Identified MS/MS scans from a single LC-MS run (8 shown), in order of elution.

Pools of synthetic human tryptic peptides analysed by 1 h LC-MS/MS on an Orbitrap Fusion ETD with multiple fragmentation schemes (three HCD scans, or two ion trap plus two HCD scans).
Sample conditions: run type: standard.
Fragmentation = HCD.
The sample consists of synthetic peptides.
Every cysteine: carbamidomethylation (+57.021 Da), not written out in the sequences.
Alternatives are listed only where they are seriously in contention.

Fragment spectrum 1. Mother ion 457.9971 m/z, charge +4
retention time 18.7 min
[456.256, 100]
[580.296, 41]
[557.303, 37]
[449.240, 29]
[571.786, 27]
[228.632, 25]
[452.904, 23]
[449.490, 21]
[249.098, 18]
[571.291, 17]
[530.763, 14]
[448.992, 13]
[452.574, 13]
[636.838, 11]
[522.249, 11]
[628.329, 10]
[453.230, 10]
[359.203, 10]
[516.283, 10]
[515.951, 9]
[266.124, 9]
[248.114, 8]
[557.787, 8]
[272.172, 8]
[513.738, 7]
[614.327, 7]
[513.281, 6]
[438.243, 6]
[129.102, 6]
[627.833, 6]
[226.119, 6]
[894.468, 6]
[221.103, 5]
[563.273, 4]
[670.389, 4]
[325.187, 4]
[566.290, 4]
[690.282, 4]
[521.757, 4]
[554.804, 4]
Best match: QHPSQEKPQVLTPSPR
Posterior probability: 0.90
Mods: none
Theoretical neutral mass: 1827.9591 Da
Backbone bonds with an ion: 7 of 15
Observed mass: 1827.959 Da
Peak labels:
- 272.172: y2
- 359.203: y3
- 456.256: y4
- 228.632: y4++
- 557.303: y5
- 670.389: y6
- 266.124: b2
- 530.763: b9++
- 580.296: b10++
- 636.838: b11++
- 438.243: y4-H2O
- 248.114: b2-H2O
- 249.098: b2-NH3
- 690.282: b6-NH3
- 521.757: b9-H2O++
- 522.249: b9-NH3++
- 571.291: b10-H2O++
- 571.786: b10-NH3++
- 627.833: b11-H2O++
- 628.329: b11-NH3++
- 226.119: int PQ
- 325.187: int PQV

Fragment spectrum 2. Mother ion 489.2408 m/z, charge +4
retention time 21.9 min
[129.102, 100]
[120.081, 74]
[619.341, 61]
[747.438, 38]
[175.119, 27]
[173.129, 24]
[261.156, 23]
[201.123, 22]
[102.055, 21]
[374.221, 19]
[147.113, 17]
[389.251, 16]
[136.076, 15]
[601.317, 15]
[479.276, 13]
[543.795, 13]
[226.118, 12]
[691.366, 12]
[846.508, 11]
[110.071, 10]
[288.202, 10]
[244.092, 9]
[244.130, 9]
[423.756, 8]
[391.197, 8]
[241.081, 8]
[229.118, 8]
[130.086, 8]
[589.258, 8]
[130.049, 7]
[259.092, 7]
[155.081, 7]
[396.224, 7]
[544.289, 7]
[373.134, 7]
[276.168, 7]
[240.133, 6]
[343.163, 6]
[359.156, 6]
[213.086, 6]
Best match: FKDSEENEEVKETTLR
Posterior probability: 0.99
Mods: none
Theoretical neutral mass: 1952.9327 Da
Backbone bonds with an ion: 8 of 15
Observed mass: 1952.934 Da
Peak labels:
- 175.119: y1
- 288.202: y2
- 389.251: y3
- 619.341: y5
- 747.438: y6
- 374.221: y6++
- 846.508: y7
- 423.756: y7++
- 276.168: b2
- 391.197: b3
- 479.276: y8-H2O++
- 543.795: y9-H2O++
- 544.289: y9-NH3++
- 589.258: b5-H2O
- 201.123: int EV-CO
- 229.118: int EV
- 241.081: int EE-H2O
- 244.092: int EN
- 244.130: int KD
- 259.092: int EE
- 373.134: int EEN
- 102.055: imm(E)
- 120.081: imm(F)

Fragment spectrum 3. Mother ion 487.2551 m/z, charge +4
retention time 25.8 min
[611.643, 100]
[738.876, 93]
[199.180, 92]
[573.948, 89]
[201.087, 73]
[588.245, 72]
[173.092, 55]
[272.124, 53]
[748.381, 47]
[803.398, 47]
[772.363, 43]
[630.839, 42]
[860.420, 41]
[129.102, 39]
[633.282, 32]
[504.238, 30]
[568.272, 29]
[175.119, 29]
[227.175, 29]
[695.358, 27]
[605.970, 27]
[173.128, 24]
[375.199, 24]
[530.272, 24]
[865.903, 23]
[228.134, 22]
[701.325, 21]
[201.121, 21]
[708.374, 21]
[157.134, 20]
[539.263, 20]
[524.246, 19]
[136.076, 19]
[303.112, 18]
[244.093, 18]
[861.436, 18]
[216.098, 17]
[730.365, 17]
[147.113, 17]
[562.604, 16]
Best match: LLNESEKRPFVEEAER
Posterior probability: 0.99
Mods: none
Theoretical neutral mass: 1944.9905 Da
Backbone bonds with an ion: 10 of 15
Observed mass: 1944.991 Da
Peak labels:
- 175.119: y1
- 375.199: y3
- 504.238: y4
- 633.282: y5
- 630.839: y10++
- 695.358: y11++
- 738.876: y12++
- 803.398: y13++
- 860.420: y14++
- 573.948: y14+++
- 611.643: y15+++
- 227.175: b2
- 730.365: y12-NH3++
- 199.180: a2
- 173.092: int EA-CO
- 201.087: int EA
- 216.098: int NE-CO
- 228.134: int LN
- 244.093: int NE

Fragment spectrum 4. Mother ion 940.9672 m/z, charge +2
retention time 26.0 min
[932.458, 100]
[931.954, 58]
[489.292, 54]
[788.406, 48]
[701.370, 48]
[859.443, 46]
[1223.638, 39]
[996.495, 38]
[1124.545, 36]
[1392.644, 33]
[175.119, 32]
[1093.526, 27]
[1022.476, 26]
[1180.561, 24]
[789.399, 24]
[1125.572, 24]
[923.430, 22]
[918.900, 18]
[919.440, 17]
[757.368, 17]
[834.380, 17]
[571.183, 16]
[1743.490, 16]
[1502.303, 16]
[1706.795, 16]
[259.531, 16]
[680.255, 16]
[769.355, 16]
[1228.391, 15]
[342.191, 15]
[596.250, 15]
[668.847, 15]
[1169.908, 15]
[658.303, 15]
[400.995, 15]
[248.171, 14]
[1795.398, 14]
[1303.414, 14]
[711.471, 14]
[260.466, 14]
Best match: GTQEELVQHASPDWKR
Posterior probability: 0.99
Mods: none
Theoretical neutral mass: 1879.9177 Da
Backbone bonds with an ion: 9 of 15
Observed mass: 1879.920 Da
Peak labels:
- 175.119: y1
- 489.292: y3
- 701.370: y5
- 788.406: y6
- 859.443: y7
- 996.495: y8
- 1124.545: y9
- 1223.638: y10
- 668.847: y11++
- 658.303: b6
- 757.368: b7
- 1022.476: b9
- 1093.526: b10
- 1180.561: b11
- 1392.644: b13
- 1706.795: b15
- 789.399: y13-NH3++
- 931.954: p-H2O++
- 932.458: p-NH3++

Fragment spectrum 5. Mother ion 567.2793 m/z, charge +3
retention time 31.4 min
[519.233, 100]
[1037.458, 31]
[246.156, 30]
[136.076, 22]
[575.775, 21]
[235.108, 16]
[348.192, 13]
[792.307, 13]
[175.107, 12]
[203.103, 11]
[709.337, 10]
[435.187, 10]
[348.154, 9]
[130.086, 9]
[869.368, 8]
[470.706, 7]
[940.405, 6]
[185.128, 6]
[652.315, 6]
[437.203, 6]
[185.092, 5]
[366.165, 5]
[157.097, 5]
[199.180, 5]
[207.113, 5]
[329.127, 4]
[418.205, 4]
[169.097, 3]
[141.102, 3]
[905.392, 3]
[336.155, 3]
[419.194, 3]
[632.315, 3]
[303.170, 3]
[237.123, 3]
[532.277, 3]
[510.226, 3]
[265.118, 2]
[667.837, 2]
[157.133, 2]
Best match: TTYALLPACGPHGDAR
Posterior probability: 0.99
Mods: only the fixed ones
Theoretical neutral mass: 1698.8148 Da
Backbone bonds with an ion: 11 of 15
Observed mass: 1698.816 Da
Peak labels:
- 246.156: y2
- 418.205: y4
- 652.315: y6
- 709.337: y7
- 869.368: y8
- 435.187: y8++
- 940.405: y9
- 470.706: y9++
- 1037.458: y10
- 519.233: y10++
- 575.775: y11++
- 632.315: y12++
- 667.837: y13++
- 203.103: b2
- 366.165: b3
- 437.203: b4
- 510.226: y10-H2O++
- 185.092: b2-H2O
- 348.154: b3-H2O
- 419.194: b4-H2O
- 532.277: b5-H2O
- 175.107: a2
- 141.102: int PA-CO
- 157.133: int AL-CO
- 169.097: int PA
- 185.128: int AL
- 207.113: int YA-CO
- 235.108: int YA
- 237.123: int TY-CO
- 265.118: int TY
- 329.127: int PAC
- 336.155: int TYA
- 348.192: int YAL
- 136.076: imm(Y)

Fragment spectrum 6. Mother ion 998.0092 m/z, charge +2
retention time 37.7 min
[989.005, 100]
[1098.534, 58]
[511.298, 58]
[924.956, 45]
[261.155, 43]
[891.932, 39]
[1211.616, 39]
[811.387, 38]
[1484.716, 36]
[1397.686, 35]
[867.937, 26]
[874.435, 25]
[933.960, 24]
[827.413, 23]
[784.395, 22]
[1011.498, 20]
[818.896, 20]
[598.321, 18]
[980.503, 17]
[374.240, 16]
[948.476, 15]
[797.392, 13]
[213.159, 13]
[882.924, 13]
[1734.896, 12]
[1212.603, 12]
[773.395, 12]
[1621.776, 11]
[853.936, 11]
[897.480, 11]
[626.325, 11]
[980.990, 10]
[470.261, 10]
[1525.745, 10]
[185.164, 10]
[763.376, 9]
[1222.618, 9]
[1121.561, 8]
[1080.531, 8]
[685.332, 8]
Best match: VLEQQWISHTFDHINK
Posterior probability: 0.99
Mods: none
Theoretical neutral mass: 1994.0010 Da
Backbone bonds with an ion: 15 of 15
Observed mass: 1994.004 Da
Peak labels:
- 261.155: y2
- 374.240: y3
- 511.298: y4
- 626.325: y5
- 773.395: y6
- 874.435: y7
- 1011.498: y8
- 1098.534: y9
- 1211.616: y10
- 1397.686: y11
- 1525.745: y12
- 763.376: y12++
- 827.413: y13++
- 891.932: y14++
- 948.476: y15++
- 213.159: b2
- 470.261: b4
- 598.321: b5
- 784.395: b6
- 897.480: b7
- 1121.561: b9
- 1222.618: b10
- 1484.716: b12
- 1621.776: b13
- 811.387: b13++
- 867.937: b14++
- 924.956: b15++
- 1080.531: y9-H2O
- 818.896: y13-NH3++
- 882.924: y14-H2O++
- 185.164: a2
- 989.005: p-H2O++

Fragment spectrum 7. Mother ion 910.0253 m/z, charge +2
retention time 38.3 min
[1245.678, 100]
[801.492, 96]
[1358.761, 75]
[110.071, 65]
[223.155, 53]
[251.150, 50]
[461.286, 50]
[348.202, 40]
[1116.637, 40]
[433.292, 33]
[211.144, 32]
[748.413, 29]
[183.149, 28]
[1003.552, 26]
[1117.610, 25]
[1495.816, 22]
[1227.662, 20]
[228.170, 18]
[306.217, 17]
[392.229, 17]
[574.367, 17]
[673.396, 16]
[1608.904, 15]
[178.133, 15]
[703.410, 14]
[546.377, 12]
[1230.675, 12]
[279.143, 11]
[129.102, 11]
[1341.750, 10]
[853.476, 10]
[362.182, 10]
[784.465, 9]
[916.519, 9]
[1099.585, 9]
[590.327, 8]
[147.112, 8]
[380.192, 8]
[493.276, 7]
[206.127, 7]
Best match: LPLHIELSDARLSQVK
Posterior probability: 0.99
Mods: none
Theoretical neutral mass: 1818.0363 Da
Backbone bonds with an ion: 12 of 15
Observed mass: 1818.036 Da
Peak labels:
- 147.112: y1
- 801.492: y7
- 916.519: y8
- 1003.552: y9
- 1116.637: y10
- 1495.816: y13
- 748.413: y13++
- 1608.904: y14
- 853.476: y15++
- 211.144: b2
- 461.286: b4
- 574.367: b5
- 703.410: b6
- 1245.678: b11
- 1358.761: b12
- 129.102: y1-H2O
- 228.170: y2-H2O
- 784.465: y7-NH3
- 493.276: y9-H2O++
- 306.217: b3-H2O
- 1341.750: b12-NH3
- 183.149: a2
- 433.292: a4
- 546.377: a5
- 223.155: int LH-CO
- 251.150: int LH
- 348.202: int PLH
- 362.182: int HIE-H2O
- 380.192: int HIE
- 590.327: int PLHIE
- 110.071: imm(H)

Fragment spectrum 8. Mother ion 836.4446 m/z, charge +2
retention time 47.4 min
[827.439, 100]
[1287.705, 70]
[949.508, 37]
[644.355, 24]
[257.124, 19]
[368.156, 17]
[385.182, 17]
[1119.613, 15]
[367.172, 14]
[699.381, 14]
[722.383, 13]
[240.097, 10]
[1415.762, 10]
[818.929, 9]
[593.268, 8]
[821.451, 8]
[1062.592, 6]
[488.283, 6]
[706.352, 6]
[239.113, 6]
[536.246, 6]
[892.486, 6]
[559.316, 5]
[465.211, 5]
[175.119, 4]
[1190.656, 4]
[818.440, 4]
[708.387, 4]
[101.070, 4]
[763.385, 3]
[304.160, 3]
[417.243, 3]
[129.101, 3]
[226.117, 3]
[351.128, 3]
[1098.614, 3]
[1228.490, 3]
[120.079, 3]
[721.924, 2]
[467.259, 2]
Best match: QQQPAGLGAVYAALER
Posterior probability: 0.99
Mods: none
Theoretical neutral mass: 1670.8740 Da
Backbone bonds with an ion: 14 of 15
Observed mass: 1670.875 Da
Peak labels:
- 175.119: y1
- 304.160: y2
- 417.243: y3
- 488.283: y4
- 559.316: y5
- 722.383: y6
- 821.451: y7
- 892.486: y8
- 949.508: y9
- 1062.592: y10
- 1119.613: y11
- 1190.656: y12
- 1287.705: y13
- 644.355: y13++
- 1415.762: y14
- 708.387: y14++
- 257.124: b2
- 385.182: b3
- 699.381: y14-H2O++
- 239.113: b2-H2O
- 240.097: b2-NH3
- 367.172: b3-H2O
- 368.156: b3-NH3
- 465.211: b4-NH3
- 536.246: b5-NH3
- 593.268: b6-NH3
- 706.352: b7-NH3
- 101.070: a1
- 827.439: p-H2O++
- 226.117: int QP
- 467.259: int PAGLGA